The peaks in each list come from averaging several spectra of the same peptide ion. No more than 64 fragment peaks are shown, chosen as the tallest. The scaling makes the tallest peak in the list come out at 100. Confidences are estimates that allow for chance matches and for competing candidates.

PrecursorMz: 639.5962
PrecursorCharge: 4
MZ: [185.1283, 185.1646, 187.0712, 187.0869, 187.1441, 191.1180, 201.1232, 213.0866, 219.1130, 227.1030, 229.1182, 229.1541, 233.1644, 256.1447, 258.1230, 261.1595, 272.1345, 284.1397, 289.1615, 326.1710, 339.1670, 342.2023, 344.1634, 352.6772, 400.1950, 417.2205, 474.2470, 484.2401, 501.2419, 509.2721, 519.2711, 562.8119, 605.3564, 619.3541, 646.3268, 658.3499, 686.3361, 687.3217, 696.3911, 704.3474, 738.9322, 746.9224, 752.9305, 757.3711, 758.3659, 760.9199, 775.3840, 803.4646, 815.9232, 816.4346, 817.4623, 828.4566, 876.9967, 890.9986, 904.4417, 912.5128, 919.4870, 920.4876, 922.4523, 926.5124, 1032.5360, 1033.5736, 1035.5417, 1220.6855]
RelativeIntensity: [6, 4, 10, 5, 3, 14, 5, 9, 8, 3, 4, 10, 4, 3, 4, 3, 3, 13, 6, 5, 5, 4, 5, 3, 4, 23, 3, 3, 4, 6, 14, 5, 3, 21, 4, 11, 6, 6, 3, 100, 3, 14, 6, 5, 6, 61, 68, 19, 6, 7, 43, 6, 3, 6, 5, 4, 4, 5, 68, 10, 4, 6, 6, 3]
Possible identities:
1) RPTGGVESLRAIPWIFAWTQNR	0.90
Molecular formula: C117H179N35O30; Calculated mass: 2554.3557 Da; Intensity explained: 73%; Bonds covered: 8 of 21; Protein's organism: Escherichia coli; Order taken from the database: R1-A11, P13-W14, W18-T19, N21-R22
Annotated peaks: 704.3474: y5 | 922.4523: y7 | 775.3840: y6 | 760.9199: b14++ | 817.4623: b15++ | 417.2205: y3 | 619.3541: b12++ | 191.1180: internal FA-CO | 284.1397: internal PW | 926.5124: b17++ | 219.1130: internal FA | 1035.5417: y8 | 509.2721: y8-H2O++ | 687.3217: y5-NH3 | 289.1615: y2 | 890.9986: b16++ | 686.3361: y5-H2O | 185.1283: internal AI | 201.1232: internal SL | 344.1634: y5-NH3++ | 904.4417: y7-H2O | 562.8119: b11++ | 757.3711: y6-H2O | 400.1950: y3-NH3 | 233.1644: internal IF-CO | 229.1182: internal VE | 258.1230: internal AW | 501.2419: y4-NH3 | 272.1345: y2-NH3 | 256.1447: internal PW-CO | 352.6772: y5++ | 261.1595: internal IF

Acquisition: Source species: Escherichia coli. Ion dissociation was performed by HCD.